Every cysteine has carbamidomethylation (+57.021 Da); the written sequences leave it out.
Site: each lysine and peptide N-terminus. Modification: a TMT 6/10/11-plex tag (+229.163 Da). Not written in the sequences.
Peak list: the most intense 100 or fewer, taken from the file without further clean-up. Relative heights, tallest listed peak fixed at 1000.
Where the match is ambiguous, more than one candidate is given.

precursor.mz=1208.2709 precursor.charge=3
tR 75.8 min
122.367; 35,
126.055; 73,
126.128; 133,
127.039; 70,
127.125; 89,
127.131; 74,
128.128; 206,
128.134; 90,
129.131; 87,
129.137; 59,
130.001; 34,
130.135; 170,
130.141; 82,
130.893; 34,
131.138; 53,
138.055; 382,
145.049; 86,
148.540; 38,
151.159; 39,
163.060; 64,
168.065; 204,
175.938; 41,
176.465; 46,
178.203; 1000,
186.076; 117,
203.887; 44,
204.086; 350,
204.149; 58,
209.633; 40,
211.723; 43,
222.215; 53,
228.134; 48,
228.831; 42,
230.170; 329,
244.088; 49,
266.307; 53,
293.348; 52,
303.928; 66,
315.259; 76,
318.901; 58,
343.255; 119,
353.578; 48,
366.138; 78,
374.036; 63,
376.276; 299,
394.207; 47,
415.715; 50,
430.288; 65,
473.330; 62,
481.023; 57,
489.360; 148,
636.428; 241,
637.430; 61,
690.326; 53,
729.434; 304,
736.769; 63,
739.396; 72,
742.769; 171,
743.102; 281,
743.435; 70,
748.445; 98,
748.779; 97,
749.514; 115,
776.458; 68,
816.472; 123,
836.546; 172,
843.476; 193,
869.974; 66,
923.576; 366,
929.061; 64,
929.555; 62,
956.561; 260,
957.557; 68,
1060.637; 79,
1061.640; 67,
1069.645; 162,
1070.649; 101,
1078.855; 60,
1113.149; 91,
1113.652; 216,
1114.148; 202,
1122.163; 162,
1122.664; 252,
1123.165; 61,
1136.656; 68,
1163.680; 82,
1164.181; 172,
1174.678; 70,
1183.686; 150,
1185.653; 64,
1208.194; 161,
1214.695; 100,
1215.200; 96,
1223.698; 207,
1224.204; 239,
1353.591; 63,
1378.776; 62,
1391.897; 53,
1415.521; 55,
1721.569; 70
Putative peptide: LSALDNLLN[+1378.4757]HSSIFLK picked at isotope +1
P(correct): 0.90
Mods: an N-glycan of composition HexNAc2Hex6 on N9 | Theoretical neutral mass: 3620.7848 Da | Matched intensity: 58% | Neutral mass: 3621.791 Da (M+1 peak) | Order taken from the database: A3-D5
What each peak is: oxonium HexNAc fragment 138.055; y6 923.576; oxonium HexNAc 204.086; cleaved tag 230.170; b5 729.434; y1 376.276; b7 956.561; Y0(2+) isotope 1122.664; y3 636.428; Y1(2+) isotope 1224.204; Y1(2+) 1223.698; tag reporter 128.128; oxonium HexNAc-2H2O 168.065; b6 843.476; y5 836.546; tag reporter 130.135; b8 1069.645; Y0(2+) 1122.163; b9 1183.686; y2 489.360; tag reporter 126.128; b1 343.255; oxonium HexNAc-H2O 186.076; y4 749.514; b8 isotope 1070.649; Y0(3+) 748.445; Y0(3+) isotope 748.779; tag reporter 128.134; tag reporter 127.125; tag reporter 129.131; tag reporter 130.141; y7 1060.637; oxonium HexHexNAc 366.138; a1 315.259; tag reporter 127.131; b12-NH3(2+) 739.396; y8 1174.678; b7 isotope 957.557; y7 isotope 1061.640; b2 430.288; a3 473.330; Y0(2+) 2nd isotope 1123.165; y3 isotope 637.430; tag reporter 129.137; tag reporter 131.138; int. NL 228.134

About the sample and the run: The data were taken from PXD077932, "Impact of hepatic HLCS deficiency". The sample comes from Mus musculus. The sample: run type: fraction series; material: liver; genotype: Hlcs floxed; time: 24 h fasted; tmt mix: eGFP-injected control and iCre-injected Hlcs liver knockout; fraction: 24. The peptides result from digestion with trypsin. Fragmentation was carried out by HCD, with Orbitrap Fusion Lumos as the instrument.